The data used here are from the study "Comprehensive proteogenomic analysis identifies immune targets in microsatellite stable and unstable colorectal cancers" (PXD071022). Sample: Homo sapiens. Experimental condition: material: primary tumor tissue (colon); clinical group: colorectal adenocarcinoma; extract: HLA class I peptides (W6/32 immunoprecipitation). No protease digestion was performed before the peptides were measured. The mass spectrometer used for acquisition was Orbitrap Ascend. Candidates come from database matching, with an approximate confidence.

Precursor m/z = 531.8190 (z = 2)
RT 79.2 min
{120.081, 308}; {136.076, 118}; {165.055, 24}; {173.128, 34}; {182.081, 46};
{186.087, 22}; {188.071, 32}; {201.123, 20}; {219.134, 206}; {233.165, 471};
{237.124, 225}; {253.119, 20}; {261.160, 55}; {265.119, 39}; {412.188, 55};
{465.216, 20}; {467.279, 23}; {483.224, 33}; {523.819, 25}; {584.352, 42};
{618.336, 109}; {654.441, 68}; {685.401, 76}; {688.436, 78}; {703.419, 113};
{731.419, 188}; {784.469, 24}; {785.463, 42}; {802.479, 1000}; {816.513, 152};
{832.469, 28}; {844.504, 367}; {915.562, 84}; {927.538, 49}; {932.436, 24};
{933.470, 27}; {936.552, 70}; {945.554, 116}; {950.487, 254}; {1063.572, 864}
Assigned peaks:
m/z 219.134: y2
m/z 688.436: y6
m/z 802.479: y7
m/z 915.562: y8
m/z 261.160: b2
m/z 618.336: b5
m/z 731.419: b6
m/z 844.504: b7
m/z 945.554: b8
m/z 201.123: y2-H2O
m/z 784.469: y7-H2O
m/z 927.538: b8-H2O
m/z 233.165: a2
m/z 816.513: a7
m/z 120.081: immonium F
Likeliest peptide: FINSRIITV 99%
Formula: C49H83N13O13; Explained intensity: 58%; Bonds covered: 7 of 8; Protein's organism: Homo sapiens; Residues whose order the peaks leave open: S4-R5